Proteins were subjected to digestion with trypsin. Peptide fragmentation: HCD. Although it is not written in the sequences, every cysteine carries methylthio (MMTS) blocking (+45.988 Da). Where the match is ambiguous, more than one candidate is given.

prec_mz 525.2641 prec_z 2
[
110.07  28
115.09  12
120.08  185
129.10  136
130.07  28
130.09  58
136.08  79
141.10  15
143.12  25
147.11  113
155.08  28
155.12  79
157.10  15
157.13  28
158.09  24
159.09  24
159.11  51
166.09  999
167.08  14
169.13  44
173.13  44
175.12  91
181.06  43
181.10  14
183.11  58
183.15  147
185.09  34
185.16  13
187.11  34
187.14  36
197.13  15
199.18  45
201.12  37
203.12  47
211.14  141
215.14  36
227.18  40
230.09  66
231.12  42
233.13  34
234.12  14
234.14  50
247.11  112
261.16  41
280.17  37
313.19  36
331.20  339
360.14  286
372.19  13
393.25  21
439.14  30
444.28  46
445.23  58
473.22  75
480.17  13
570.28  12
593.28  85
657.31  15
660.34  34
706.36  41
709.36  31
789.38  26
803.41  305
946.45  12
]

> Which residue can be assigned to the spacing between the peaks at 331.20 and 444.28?
Between the peaks lies a gap of 113.08, matching leucine or isoleucine (L/I), for which the residue mass is 113.08.

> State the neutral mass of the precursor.
In daltons, 1048.514, from (m/z − 1.00728) × 2.

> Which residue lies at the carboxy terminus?
Lysine (K)

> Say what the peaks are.
y1-H2O+ = 129.10, y1-NH3+ = 130.09, y1+ = 147.11, b2-CH4SO+ = 183.11, y2+ = 234.14, b2+ = 247.11, b3-CH4SO+ = 280.17, y3-H2O+ = 313.19, y3+ = 331.20, int. PIC = 360.14, b4-CH4SO+ = 393.25, y4+ = 444.28, int. PICL = 473.22, int. PICLP = 570.28, y5+ = 593.28, int. PICLPS = 657.31, y6+ = 706.36, y7+ = 803.41

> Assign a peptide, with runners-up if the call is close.
VM[+15.9949]PICLPSK
Estimated probability: 99%

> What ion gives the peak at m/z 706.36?
That peak, m/z 706.36, is y6+: the last 6 residues (ICLPSK), charge 1+.

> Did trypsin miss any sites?
None.

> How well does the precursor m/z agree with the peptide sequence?
Expected m/z 525.2632; deviation +1.6 ppm.

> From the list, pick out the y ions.
y1, y2, y3, y4, y5, y6 and y7.